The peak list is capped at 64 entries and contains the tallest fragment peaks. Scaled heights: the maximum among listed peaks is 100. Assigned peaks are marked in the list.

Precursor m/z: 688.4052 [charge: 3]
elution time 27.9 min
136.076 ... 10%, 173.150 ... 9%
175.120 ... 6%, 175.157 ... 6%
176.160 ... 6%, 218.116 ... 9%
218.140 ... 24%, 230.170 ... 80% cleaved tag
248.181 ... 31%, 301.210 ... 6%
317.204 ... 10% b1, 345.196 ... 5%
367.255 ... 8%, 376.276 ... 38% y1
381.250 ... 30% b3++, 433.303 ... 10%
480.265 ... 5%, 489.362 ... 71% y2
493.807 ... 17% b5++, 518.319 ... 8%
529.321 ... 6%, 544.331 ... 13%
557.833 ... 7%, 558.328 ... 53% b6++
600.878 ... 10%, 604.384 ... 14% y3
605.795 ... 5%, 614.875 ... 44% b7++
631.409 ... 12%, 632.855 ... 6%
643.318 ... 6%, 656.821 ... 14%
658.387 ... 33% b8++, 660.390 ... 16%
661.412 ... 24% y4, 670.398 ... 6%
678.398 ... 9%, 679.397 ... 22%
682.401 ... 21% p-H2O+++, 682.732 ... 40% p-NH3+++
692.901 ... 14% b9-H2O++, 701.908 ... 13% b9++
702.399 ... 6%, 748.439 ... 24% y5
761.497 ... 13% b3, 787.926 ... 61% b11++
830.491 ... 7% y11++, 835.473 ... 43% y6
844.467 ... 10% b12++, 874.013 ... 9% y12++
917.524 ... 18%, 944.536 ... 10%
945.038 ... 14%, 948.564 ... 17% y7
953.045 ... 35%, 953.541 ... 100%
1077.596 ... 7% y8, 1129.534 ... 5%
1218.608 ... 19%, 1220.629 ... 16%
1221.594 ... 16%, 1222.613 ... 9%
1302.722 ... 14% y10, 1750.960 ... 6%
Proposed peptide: (+229.16)-SSK(+229.16)PQELSSGDLK(+229.16) (99%)
Modified residues: a TMT 6/10/11-plex tag on the N-terminus, a TMT 6/10/11-plex tag on K3 and a TMT 6/10/11-plex tag on K13 | Precursor mass error: +2.9 ppm | Share of listed intensity explained: 57%

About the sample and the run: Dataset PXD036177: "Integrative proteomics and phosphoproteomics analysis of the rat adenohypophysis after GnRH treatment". This sample is of Rattus norvegicus origin. Conditions of this sample: material: adenohypophysis; multiplexed conditions: negative control and GnRH (gonadorelin) treated. Peptides were produced with trypsin as the protease. Tandem mass spectra were obtained on Q Exactive HF by means of HCD fragmentation.